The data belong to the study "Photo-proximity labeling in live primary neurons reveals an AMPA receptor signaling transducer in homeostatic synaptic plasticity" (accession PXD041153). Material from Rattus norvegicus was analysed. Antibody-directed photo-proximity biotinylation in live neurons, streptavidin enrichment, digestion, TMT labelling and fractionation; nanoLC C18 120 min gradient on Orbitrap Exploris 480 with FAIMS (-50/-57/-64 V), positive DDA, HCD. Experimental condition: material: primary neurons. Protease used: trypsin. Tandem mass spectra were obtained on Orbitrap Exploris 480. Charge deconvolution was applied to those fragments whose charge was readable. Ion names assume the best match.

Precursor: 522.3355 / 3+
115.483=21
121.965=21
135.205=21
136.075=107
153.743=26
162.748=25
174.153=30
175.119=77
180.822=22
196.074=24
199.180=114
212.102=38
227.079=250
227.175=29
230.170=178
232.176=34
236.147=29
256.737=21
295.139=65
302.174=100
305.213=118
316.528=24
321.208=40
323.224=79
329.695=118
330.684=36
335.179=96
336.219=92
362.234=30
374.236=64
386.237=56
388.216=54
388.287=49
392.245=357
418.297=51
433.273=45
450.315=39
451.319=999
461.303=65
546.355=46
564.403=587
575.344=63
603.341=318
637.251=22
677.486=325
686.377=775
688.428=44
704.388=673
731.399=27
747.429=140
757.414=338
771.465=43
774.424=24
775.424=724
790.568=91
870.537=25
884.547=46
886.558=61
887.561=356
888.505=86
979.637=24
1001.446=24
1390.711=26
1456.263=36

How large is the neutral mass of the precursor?
1563.985 Da, from (m/z − 1.00728) × 3.

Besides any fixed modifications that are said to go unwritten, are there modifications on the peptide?
Yes, list a TMTpro tag on the N-terminus and a TMTpro tag on K9.

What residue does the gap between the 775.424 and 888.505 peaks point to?
Taking the difference yields 113.081, in agreement with leucine or isoleucine (L/I), residue mass 113.084.

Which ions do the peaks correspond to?
- y1 +K(+304.21), 451.32
- y2 +I, 564.40
- y3 +L, 677.49
- y4 +I, 790.57
- b1 +(+304.21)-S, 392.25
- b3 +PN, 603.34
- b4 +T, 704.39
- b5 +A, 775.42
- b6 +I, 888.51
- b4-H2O, 686.38
- b5-H2O, 757.41
- a2, 461.30
- a3, 575.34
- a5, 747.43
- internal IL-CO, 199.18
- internal PN, 212.10
- internal IL, 227.18
- intact tag, 305.21

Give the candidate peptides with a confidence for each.
1. (+304.21)-SPNTAILIK(+304.21), probability 99%

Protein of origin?
SRC kinase signaling inhibitor 1 (Srcin1, Q9QXY2), residues 260 to 268 (not unique: other genes encoding it, 1).